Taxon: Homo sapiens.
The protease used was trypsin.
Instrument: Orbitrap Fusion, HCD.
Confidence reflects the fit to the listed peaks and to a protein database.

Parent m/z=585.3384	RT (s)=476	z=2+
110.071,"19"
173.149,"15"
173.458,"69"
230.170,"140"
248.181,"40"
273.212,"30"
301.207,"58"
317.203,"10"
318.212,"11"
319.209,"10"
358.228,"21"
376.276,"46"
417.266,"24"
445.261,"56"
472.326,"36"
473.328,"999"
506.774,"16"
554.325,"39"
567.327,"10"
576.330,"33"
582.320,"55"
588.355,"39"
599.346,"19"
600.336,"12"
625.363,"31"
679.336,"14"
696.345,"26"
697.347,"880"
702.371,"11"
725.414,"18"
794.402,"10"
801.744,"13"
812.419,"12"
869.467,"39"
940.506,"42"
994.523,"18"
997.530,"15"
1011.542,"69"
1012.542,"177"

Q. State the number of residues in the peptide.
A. 7 residues long.

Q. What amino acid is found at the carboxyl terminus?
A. Lysine (K).

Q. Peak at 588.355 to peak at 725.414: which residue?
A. Peak-to-peak difference 137.059; matches histidine (H), residue mass 137.059.

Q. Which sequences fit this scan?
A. [+229.1629]-AGSHDPK[+229.1629], 99%

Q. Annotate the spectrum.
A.
- y1, 376.276
- y2, 473.328
- y3, 588.355
- y4, 725.414
- y6, 869.467
- b1, 301.207
- b2, 358.228
- b3, 445.261
- b4, 582.320
- b5, 697.347
- b6, 794.402
- b5-H2O, 679.336
- a1, 273.212
- a3, 417.266
- a4, 554.325
- p-H2O++, 576.330
- immonium H, 110.071
- whole tag, 230.170

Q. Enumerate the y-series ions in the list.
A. y1, y2, y3, y4 and y6.

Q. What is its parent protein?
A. A-kinase anchor protein 4 (AKAP4, Q5JQC9), residues 453 to 459.

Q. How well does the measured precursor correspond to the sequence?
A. m/z calculated: 585.3376. Resulting error: +1.4 ppm.